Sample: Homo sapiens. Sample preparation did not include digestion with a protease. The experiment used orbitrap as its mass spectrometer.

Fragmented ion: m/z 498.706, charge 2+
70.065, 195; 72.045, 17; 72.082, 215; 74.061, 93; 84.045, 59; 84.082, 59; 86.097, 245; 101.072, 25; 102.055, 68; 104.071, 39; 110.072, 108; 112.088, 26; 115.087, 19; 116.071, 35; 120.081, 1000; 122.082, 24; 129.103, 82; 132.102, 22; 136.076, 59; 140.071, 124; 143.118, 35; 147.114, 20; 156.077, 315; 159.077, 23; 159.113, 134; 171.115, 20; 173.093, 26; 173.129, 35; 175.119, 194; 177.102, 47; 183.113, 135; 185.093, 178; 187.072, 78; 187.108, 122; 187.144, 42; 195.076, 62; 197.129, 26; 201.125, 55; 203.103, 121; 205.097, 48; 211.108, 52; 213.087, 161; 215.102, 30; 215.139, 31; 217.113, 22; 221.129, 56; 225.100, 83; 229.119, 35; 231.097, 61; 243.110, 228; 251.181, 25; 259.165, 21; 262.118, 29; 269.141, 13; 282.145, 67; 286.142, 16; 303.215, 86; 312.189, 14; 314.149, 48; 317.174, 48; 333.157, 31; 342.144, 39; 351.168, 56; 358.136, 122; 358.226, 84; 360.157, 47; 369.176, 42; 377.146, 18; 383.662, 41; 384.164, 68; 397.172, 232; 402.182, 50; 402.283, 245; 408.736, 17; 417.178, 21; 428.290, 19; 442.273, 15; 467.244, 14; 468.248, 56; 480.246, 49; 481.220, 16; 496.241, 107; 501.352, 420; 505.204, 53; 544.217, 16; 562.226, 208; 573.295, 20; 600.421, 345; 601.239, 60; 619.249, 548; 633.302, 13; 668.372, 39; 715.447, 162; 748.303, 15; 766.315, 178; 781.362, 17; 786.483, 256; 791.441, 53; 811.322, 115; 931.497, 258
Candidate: ETFGGFDSH, 99%
Elemental formula: C44H57N11O16
Explained intensity: 38%
Backbone bonds with an ion: 7 of 8
From protein: A-kinase anchor protein 13 (AKAP13, Q12802)
Protein positions: 2466-2474
Taxon: Homo sapiens
Precursor neutral mass: 995.397 Da
Order not fixed by the main ion series: E1-T2
Peak identities: 156.077 (y1 +H) | 243.110 (y2 +S) | 358.136 (y3 +D) | 505.204 (y4 +F) | 562.226 (y5 +G) | 619.249 (y6 +G) | 766.315 (y7 +F) | 383.662 (y7(2+)) | 231.097 (b2 +ET) | 225.100 (y2-18) | 544.217 (y5-18) | 601.239 (y6-18) | 748.303 (y7-18) | 213.087 (b2-18) | 360.157 (b3-18) | 417.178 (b4-18) | 102.055 (a1) | 203.103 (a2) | 262.118 (internal FGG) | 377.146 (internal GGFD) | 74.061 (Imm-T) | 84.045 (Imm-E-18) | 110.072 (Imm-H) | 120.081 (Imm-F)